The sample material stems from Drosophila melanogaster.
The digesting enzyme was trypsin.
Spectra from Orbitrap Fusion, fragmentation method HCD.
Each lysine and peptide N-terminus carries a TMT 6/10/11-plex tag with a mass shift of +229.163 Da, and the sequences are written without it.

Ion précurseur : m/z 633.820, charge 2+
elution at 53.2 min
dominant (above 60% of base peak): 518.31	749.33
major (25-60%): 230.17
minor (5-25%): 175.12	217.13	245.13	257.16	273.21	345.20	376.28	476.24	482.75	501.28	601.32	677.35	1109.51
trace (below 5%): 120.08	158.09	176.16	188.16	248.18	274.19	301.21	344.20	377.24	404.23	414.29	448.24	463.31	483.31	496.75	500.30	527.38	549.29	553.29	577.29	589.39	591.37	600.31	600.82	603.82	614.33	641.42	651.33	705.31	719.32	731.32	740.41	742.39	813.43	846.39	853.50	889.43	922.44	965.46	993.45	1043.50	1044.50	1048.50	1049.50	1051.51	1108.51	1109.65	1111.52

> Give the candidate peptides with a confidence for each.
DMTGDPFVR (0.99)

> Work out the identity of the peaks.
immonium F at 120.08, y1-NH3 at 158.09, y1 at 175.12, int. PF-CO at 217.13, tag ion at 230.17, int. PF at 245.13, y2-NH3 at 257.16, y2 at 274.19, int. PFV at 344.20, b1 at 345.20, y3-NH3 at 404.23, a2 at 448.24, b2 at 476.24, y4-H2O at 500.30, y4-NH3 at 501.28, y4 at 518.31, a3 at 549.29, b3 at 577.29, b5-H2O at 731.32, b5 at 749.33, b6 at 846.39, y8 at 922.44, a7 at 965.46, b7 at 993.45

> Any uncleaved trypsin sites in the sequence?
Count: 0.

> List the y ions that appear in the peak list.
y1, y2, y4 and y8.

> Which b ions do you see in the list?
b1, b2, b3, b5, b6 and b7.